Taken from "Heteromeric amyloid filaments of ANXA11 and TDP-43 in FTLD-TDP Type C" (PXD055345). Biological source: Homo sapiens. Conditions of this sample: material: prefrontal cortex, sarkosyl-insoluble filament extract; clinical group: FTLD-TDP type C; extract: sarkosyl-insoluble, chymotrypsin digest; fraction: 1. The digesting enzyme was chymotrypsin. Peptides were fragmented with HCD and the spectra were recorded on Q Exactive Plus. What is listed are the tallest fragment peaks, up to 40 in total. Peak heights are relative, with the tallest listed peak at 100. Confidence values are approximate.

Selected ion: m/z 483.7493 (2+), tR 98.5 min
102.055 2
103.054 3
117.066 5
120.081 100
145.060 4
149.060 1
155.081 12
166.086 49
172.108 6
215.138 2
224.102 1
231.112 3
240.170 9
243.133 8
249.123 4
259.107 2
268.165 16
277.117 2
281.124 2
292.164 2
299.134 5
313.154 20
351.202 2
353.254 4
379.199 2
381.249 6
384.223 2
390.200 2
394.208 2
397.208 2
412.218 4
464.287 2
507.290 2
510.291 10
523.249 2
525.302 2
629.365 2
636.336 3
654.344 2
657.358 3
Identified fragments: 166.086 y1 +F | 313.154 y2 +F | 145.060 b2 +GS | 299.134 b4 +PG | 412.218 b5 +I | 525.302 b6 +L | 654.344 b7 +E | 224.102 b3-H2O | 281.124 b4-H2O | 394.208 b5-H2O | 507.290 b6-H2O | 636.336 b7-H2O | 117.066 a2 | 384.223 a5 | 155.081 int PG | 215.138 int LE-CO | 243.133 int LE | 249.123 int EF-CO | 259.107 int EF-H2O | 268.165 int PGI | 277.117 int EF | 381.249 int PGIL | 390.200 int LEF | 510.291 int PGILE | 657.358 int PGILEF | 102.055 imm(E) | 120.081 imm(F)
Top hit: GSPGILEFF (confidence 99%)
Modifications: none; Chemical formula: C47H67N9O13; Theoretical neutral mass: 965.4858 Da; Precursor error: -1.8 ppm; Matched intensity: 87%; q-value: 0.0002; Neutral mass: 965.484 Da; Order not fixed by the main ion series: G1-S2, P3-G4